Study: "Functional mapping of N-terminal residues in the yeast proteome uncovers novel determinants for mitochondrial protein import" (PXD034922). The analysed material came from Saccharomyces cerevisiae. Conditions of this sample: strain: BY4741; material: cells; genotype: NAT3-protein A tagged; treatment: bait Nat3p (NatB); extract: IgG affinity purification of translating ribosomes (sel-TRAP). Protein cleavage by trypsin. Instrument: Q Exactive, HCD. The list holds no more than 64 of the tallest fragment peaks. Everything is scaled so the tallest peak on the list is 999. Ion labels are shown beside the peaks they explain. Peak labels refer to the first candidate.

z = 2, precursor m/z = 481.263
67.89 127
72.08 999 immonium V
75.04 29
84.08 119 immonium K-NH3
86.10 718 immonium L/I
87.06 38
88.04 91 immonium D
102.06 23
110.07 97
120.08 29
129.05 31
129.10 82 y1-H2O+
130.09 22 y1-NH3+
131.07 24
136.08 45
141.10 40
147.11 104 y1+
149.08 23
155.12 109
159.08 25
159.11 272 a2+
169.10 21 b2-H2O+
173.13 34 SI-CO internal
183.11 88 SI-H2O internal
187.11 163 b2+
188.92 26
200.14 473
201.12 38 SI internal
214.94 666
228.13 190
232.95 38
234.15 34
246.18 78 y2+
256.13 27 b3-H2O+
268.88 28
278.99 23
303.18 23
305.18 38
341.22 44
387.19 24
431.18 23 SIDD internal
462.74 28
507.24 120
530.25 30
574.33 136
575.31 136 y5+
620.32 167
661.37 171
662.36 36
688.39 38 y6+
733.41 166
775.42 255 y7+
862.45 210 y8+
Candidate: VSSIDDVVK - very strong, 99%
Matched intensity: 53% | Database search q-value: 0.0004 | From protein: Protein CFT1 (CFT1, Q06632) | Position in protein: 519-527 | Protein's organism: Saccharomyces cerevisiae | Precursor neutral mass: 960.511 Da | Residues the ladder does not order: D5-V7
Likely also present: NLILSDASK [z=2] - 228.13 b2+ | 234.15 y2+ | 305.18 y3+ | 341.22 b3+ | 507.24 y5+ | 620.32 y6+ | 733.41 y7+